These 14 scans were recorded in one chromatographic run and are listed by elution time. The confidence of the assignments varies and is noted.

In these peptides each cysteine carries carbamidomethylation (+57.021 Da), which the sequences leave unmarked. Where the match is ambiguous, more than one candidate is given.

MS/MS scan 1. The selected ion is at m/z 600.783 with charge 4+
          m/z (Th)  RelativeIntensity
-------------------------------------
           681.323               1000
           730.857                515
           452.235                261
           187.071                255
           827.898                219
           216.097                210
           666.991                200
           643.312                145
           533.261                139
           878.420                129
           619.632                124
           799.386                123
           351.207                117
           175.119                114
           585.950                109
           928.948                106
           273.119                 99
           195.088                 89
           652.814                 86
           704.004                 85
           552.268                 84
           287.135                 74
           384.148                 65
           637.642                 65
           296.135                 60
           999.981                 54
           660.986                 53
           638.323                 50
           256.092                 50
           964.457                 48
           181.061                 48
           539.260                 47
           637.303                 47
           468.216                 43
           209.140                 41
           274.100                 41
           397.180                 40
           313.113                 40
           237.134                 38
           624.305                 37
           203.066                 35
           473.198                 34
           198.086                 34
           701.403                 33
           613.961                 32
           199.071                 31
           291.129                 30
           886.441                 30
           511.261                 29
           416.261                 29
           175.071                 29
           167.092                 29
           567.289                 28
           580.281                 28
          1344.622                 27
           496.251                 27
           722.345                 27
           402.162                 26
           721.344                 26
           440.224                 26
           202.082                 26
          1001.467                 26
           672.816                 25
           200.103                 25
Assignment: ADSQAATTGHVGGGATDSDREAVAR
Estimated confidence: almost certain, 99%
What each peak is:
167.092: internal GH-CO
175.071: internal DS-CO
175.119: y1+
187.071: b2+
195.088: internal GH
198.086: internal SQ-H2O
200.103: internal QA
203.066: internal DS
209.140: internal HV-CO
216.097: internal SQ
237.134: internal HV
256.092: b3-H2O+
274.100: b3+
287.135: internal SQA
296.135: internal TGH
351.207: y6++
384.148: b4-H2O+
397.180: internal TTGH
402.162: b4+
416.261: y4+
452.235: y8++
473.198: b5+
533.261: y16+++
552.268: y17+++
585.950: y18+++
619.632: y19+++
624.305: y12++
643.312: y20+++
652.814: y13++
666.991: y21+++
672.816: y14-NH3++
681.323: y14++
701.403: y6+
722.345: y15-NH3++
730.857: y15++
799.386: y16++
827.898: y17++
878.420: y18++
886.441: y8-NH3+
928.948: y19++
964.457: y20++
999.981: y21++
1001.467: y9-NH3+
1344.622: y14-NH3+

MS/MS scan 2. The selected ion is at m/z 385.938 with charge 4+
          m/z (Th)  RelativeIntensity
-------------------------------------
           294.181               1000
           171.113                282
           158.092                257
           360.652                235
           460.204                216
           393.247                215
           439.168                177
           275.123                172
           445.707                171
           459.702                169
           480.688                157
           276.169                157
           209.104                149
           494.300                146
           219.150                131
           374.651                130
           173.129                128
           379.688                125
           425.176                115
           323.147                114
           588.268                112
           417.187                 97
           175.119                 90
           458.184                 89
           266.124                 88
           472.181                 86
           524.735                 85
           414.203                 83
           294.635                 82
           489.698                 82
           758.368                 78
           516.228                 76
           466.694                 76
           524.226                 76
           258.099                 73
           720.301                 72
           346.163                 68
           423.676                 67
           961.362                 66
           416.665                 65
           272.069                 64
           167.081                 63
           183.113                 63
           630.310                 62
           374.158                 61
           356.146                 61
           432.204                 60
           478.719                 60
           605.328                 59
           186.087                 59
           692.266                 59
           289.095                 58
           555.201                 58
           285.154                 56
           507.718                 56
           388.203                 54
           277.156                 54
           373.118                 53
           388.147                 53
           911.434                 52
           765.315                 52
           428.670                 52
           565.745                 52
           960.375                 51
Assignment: GINAHHQCETVFK
Estimated confidence: almost certain, 99%
What each peak is:
171.113: b2+
276.169: y2-H2O+
277.156: y2-NH3+
285.154: b3+
294.181: y2+
323.147: internal NAH
346.163: internal AHH
379.688: b7++
393.247: y3+
459.702: b8++
460.204: internal NAHH
494.300: y4+
516.228: y8-NH3++
524.226: b9++
555.201: internal HQCE
565.745: b10-H2O++
605.328: y5-H2O+
630.310: b6+
758.368: b7+
911.434: y7+

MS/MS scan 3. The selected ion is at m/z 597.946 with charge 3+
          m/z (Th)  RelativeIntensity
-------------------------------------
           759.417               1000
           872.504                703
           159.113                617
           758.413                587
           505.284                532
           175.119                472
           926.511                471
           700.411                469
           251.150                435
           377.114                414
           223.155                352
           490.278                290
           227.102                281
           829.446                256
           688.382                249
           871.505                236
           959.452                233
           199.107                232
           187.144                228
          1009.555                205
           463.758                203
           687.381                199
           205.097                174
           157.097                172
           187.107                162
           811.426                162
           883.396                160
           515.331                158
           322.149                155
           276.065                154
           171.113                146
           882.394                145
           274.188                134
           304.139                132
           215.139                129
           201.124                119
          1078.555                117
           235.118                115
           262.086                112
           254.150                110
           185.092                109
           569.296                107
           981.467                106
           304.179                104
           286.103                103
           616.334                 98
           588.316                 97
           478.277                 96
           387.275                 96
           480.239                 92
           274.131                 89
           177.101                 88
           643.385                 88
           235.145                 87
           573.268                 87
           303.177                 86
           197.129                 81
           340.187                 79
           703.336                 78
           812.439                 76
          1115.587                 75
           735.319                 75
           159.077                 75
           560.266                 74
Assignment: FGVEGGTGQGGSHMPFAR
Estimated confidence: about even, 60%
Alternatives: something else [about even, 40%]
What each peak is:
175.119: y1+
177.101: a2+
205.097: b2+
490.278: y4+
959.452: y9+
Likely interfering peptide: SVTCDISTPEGQQLVR [z=3] - b2+ 187.107, y2+ 274.188, y4+ 515.331, y5+ 643.385, y6+ 700.411, y8+ 926.511

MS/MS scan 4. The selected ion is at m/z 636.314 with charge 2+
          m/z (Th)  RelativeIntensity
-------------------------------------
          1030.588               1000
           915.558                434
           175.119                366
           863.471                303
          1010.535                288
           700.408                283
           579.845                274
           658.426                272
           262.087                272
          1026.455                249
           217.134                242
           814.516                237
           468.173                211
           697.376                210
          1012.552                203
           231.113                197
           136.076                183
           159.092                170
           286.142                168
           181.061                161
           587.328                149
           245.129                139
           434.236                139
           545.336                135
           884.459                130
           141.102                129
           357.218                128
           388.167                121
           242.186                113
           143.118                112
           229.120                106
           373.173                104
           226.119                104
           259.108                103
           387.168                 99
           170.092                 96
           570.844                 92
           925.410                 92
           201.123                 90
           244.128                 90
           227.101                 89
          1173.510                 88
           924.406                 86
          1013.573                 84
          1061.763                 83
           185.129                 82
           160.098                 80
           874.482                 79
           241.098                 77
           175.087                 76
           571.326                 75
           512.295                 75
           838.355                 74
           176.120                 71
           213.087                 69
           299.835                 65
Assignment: NM(ox)FYLQNVAR
Estimated confidence: almost certain, 99%
What each peak is:
136.076: imm Y
175.119: y1+
262.087: b2+
587.328: y5+
700.408: y6+
863.471: y7+
1010.535: y8+
1026.455: b8+

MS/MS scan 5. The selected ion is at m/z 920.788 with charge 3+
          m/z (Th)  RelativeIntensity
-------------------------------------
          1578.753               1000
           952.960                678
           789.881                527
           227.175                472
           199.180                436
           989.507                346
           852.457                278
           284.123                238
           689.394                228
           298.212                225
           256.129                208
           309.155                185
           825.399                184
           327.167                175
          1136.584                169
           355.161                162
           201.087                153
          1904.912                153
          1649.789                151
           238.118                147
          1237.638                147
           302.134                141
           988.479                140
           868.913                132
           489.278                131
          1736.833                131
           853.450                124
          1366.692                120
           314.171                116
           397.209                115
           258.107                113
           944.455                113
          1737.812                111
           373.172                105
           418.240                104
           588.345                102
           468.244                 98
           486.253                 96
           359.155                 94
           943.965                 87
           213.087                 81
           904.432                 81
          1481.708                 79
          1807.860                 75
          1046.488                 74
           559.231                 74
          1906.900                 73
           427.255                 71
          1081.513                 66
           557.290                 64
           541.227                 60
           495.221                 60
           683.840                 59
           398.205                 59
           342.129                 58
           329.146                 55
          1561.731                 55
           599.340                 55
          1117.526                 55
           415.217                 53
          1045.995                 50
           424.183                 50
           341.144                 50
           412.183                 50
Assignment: ILAETAADAPASAPDETFHYTVAGSVR
Estimated confidence: almost certain, 99%
What each peak is:
199.180: a2+
201.087: internal AE
213.087: internal PD
227.175: b2+
238.118: internal PAS-H2O
256.129: internal PAS
258.107: internal AAD
284.123: internal DAP
298.212: b3+
302.134: internal AET
314.171: internal LAE
327.167: internal APAS
329.146: internal AADA
342.129: internal PDE
355.161: internal ADAP
359.155: internal TAAD
373.172: internal AETA
415.217: internal LAET
418.240: y4+
427.255: b4+
486.253: y9-H2O++
489.278: y5+
588.345: y6+
599.340: b6+
683.840: y12++
689.394: y7+
789.881: y14++
825.399: y15++
852.457: y8+
868.913: y16++
904.432: y17++
944.455: y18-NH3++
952.960: y18++
988.479: y19++
989.507: y9+
1045.995: y20++
1046.488: y20++ isotope
1081.513: y21++
1136.584: y10+
1237.638: y11+
1481.708: y13+
1561.731: y14-NH3+
1578.753: y14+
1649.789: y15+
1736.833: y16+
1807.860: y17+
1904.912: y18+

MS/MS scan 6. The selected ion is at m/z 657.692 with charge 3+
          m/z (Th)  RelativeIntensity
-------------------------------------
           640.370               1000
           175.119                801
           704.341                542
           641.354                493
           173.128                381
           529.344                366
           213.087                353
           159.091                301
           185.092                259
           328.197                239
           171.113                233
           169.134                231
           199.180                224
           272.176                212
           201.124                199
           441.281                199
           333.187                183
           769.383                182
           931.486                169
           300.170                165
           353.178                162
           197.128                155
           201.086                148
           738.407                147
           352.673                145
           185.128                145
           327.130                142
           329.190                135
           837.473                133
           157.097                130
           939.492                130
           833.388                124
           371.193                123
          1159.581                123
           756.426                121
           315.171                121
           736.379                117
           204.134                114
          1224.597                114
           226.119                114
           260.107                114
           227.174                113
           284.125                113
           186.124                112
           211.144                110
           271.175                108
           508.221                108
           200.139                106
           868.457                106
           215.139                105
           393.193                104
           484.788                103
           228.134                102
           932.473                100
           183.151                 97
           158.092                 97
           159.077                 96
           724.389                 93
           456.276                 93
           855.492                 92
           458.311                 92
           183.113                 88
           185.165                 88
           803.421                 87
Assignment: LLAQTGATVIAVEPVDAM(ox)R
Estimated confidence: highly likely, 90%
What each peak is:
158.092: y1-NH3+
175.119: y1+
199.180: a2+
227.174: b2+
352.673: y6++
393.193: y3+
508.221: y4+
704.341: y6+
738.407: b8-H2O+
756.426: b8+
769.383: y7-CH4SO+
833.388: y7+
837.473: b9-H2O+
855.492: b9+
868.457: y8-CH4SO+
939.492: y9-CH4SO+

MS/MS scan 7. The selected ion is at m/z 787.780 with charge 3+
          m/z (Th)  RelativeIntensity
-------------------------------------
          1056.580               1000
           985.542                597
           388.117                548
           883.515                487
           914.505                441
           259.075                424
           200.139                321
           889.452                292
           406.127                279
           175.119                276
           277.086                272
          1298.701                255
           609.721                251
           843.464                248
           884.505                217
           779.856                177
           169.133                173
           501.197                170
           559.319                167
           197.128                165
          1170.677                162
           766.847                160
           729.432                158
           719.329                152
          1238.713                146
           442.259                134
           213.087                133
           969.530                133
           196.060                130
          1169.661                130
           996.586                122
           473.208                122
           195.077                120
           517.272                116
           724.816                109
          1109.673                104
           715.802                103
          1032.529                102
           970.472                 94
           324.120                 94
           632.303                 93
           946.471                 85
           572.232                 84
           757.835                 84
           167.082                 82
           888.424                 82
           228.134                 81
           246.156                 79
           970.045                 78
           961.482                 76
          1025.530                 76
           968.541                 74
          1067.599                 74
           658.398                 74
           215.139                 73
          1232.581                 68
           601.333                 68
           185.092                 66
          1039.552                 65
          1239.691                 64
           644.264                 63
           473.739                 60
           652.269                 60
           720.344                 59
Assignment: NIPVGTTINNVEILPGKGAQVAR
Estimated confidence: highly likely, 90%
What each peak is:
175.119: y1+
200.139: a2+
228.134: b2+
246.156: y2+
442.259: y9++
601.333: y6+
729.432: y7+
883.515: y9+
969.530: y19++
996.586: y10+
1067.599: y21++
1109.673: y11+
1238.713: y12+

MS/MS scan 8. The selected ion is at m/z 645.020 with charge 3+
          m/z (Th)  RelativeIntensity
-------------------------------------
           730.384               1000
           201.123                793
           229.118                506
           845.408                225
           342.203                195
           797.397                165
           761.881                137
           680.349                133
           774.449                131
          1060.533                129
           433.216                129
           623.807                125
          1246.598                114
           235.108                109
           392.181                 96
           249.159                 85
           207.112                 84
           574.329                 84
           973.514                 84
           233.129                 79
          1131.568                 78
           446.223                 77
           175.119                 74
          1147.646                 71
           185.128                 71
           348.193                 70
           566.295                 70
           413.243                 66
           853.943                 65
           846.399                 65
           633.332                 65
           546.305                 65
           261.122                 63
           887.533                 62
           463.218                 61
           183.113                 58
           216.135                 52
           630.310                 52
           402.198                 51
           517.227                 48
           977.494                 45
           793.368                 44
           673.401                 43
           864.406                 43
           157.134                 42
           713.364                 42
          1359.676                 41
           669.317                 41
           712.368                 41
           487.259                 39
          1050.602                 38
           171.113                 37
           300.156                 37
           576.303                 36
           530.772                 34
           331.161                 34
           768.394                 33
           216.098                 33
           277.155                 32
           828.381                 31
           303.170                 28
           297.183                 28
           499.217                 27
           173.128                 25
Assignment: VASGAAETVPYITVTNLAR
Estimated confidence: highly likely, 90%
What each peak is:
171.113: b2+
175.119: y1+
216.098: internal ASG
574.329: y5+
669.317: b8-H2O+
673.401: y6+
768.394: b9-H2O+
774.449: y7+
887.533: y8+
1050.602: y9+
1147.646: y10+
Likely interfering peptide: DLLAYLDASKDPSLGNSR [z=3] - b2+ 229.118, b3+ 342.203, b4+ 413.243, y4+ 433.216, b5+ 576.303, y6+ 633.332, y7+ 730.384, y8+ 845.408, y9+ 973.514, y10+ 1060.533, y12+ 1246.598

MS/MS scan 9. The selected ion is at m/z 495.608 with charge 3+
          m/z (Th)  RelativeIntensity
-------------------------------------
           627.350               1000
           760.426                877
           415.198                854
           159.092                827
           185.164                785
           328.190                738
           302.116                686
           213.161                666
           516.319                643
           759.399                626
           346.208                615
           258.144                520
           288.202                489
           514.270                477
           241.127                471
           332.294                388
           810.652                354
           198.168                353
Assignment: VLDWLVDQGLAQK
Estimated confidence: almost certain, 99%
What each peak is:
159.092: imm W
185.164: a2+
213.161: b2+
258.144: y2-NH3+
302.116: internal DW
328.190: b3+
346.208: y3+
415.198: internal LDW
514.270: b4+
516.319: y5+
627.350: b5+
759.399: y7+

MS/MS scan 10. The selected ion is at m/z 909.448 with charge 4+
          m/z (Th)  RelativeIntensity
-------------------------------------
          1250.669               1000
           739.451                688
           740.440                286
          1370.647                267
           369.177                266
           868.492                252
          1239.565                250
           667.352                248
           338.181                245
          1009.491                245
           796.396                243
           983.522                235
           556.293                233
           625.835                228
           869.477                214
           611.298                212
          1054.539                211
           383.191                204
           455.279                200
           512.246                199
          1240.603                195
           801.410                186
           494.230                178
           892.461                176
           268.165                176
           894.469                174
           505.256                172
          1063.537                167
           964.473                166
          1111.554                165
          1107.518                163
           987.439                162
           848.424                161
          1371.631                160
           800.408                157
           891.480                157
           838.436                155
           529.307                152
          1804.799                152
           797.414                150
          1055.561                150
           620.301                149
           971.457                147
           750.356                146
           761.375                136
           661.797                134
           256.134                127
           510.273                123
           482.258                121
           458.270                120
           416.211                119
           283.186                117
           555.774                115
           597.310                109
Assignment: AGVARPDGGIDTEMFGDDPAAELVPVADEPIAPVSR
Estimated confidence: highly likely, 90%
What each peak is:
268.165: internal PVA
369.177: internal PAAE
383.191: internal PVAD
455.279: b5+
458.270: y4+
482.258: internal PAAEL
505.256: b11++
529.307: y5+
555.774: b12++
611.298: b13-H2O++
620.301: b13++
625.835: y12++
667.352: b7+
739.451: y7+
750.356: b15-H2O++
868.492: y8+
894.469: b10+
983.522: y9+
1009.491: b11+
1054.539: y10+
1250.669: y12+
1370.647: b14+
1804.799: b18+

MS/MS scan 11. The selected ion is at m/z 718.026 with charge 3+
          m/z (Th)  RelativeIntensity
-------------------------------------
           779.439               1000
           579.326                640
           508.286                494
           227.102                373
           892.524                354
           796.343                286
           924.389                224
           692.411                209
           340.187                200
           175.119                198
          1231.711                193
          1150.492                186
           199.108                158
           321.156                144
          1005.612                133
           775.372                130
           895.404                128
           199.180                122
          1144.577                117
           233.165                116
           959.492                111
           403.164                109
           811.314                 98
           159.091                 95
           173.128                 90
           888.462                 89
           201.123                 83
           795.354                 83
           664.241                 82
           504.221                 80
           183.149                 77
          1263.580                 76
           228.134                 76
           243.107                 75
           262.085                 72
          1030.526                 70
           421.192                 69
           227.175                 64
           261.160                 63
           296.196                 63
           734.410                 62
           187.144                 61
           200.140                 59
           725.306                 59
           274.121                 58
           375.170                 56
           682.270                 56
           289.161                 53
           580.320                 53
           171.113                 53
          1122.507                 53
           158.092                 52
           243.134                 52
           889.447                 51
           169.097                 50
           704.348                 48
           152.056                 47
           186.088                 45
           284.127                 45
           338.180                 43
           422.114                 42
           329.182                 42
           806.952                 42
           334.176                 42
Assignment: (pyro)-QLQHLGDLAANLVAFCENR
Estimated confidence: almost certain, 99%
What each peak is:
158.092: y1-NH3+
175.119: y1+
289.161: y2+
725.306: y5+
775.372: b7+
796.343: y6+
888.462: b8+
895.404: y7+
959.492: b9+
1030.526: b10+
1144.577: b11+

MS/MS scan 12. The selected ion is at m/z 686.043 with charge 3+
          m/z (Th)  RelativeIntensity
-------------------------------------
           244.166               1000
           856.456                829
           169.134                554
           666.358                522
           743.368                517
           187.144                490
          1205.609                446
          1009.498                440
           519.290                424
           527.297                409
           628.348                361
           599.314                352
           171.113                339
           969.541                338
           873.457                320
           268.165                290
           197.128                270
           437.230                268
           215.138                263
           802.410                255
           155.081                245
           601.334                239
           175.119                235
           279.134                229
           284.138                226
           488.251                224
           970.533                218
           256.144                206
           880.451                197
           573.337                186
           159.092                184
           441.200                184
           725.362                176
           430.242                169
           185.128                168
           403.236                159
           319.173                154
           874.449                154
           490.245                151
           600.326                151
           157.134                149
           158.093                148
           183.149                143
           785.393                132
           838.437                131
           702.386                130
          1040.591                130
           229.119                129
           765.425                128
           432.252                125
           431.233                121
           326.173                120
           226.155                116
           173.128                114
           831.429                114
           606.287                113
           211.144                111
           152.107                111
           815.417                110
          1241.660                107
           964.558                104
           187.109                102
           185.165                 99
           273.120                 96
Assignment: LTPGLYGLSNALLDTPWPK
Estimated confidence: almost certain, 99%
What each peak is:
159.092: imm W
187.144: a2+
197.128: b2-H2O+
215.138: b2+
226.155: y2-H2O+
244.166: y2+
268.165: internal PGL
273.120: internal SNA
430.242: y3+
488.251: internal PGLYG
527.297: y4+
601.334: internal PGLYGL
628.348: y5+
702.386: b7+
725.362: y6-H2O+
743.368: y6+
838.437: y7-H2O+
856.456: y7+
969.541: y8+
1040.591: y9+
1241.660: y11+

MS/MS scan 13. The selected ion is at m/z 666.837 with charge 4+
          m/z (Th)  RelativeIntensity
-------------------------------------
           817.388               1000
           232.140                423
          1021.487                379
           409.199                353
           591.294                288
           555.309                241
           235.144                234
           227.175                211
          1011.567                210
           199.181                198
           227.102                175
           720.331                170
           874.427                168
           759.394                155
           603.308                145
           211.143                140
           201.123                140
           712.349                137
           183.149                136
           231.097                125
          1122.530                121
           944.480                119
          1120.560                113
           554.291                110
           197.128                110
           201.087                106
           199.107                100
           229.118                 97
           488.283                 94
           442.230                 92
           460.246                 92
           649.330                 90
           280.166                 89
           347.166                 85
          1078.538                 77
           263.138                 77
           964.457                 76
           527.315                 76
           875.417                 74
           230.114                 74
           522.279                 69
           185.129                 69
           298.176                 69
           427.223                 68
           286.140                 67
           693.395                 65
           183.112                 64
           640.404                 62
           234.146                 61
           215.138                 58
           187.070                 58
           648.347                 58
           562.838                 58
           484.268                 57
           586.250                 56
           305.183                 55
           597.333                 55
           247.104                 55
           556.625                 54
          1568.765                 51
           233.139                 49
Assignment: LLAEAGLPVTEVADYTGFPEMLDGR
Estimated confidence: highly likely, 90%
What each peak is:
183.112: internal VT-H2O
183.149: internal LP-CO
185.129: internal LA
187.070: internal AD
197.128: internal PV
199.107: internal PE-CO
199.181: a2+
201.087: internal AE
201.123: internal VT
211.143: internal LP
227.102: internal PE
227.175: b2+
229.118: internal EV
231.097: internal TE
232.140: y2+
280.166: internal PVT-H2O
286.140: internal VAD
298.176: internal PVT
347.166: y3+
409.199: y7++
460.246: y4+
527.315: a6+
555.309: b6+
586.250: internal PEMLD
591.294: y5+
720.331: y6+
817.388: y7+
964.457: y8+
1021.487: y9+
1122.530: y10+

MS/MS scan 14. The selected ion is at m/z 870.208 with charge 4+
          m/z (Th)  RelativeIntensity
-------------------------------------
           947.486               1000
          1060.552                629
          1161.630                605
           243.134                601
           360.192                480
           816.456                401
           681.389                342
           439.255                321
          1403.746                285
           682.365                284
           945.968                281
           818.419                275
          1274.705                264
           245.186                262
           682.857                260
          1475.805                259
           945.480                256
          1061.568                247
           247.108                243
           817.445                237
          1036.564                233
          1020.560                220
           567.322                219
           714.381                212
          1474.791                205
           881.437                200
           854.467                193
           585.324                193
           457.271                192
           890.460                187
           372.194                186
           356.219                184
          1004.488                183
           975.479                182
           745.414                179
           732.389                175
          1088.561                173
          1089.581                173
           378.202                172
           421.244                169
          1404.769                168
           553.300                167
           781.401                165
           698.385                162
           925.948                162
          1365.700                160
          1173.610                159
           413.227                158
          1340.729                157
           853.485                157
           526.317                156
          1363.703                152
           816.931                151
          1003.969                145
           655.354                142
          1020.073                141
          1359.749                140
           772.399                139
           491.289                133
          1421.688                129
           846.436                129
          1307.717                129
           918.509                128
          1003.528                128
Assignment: (pyro)-QIFLVDTHVNVDPTAEQLAEITIMAAEELKR
Estimated confidence: highly likely, 90%
What each peak is:
372.194: b3+
567.322: b5-NH3+
682.857: b12++
745.414: y6+
816.456: y7+
945.968: b17++
947.486: y8+
1036.564: b9+
1161.630: y10+
1274.705: y11+
1403.746: y12+
1474.791: y13+
1475.805: y13+ isotope

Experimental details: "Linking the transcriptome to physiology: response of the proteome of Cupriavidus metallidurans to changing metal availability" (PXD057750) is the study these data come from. organism=Cupriavidus metallidurans CH34. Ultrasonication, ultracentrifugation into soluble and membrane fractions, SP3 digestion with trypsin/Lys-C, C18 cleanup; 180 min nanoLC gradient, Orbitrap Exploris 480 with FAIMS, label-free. Conditions of this sample: medium: Tris-buffered mineral salt medium with sodium gluconate. The enzyme used for digestion was trypsin. The spectra come from Orbitrap Exploris 480, and fragmentation was by HCD.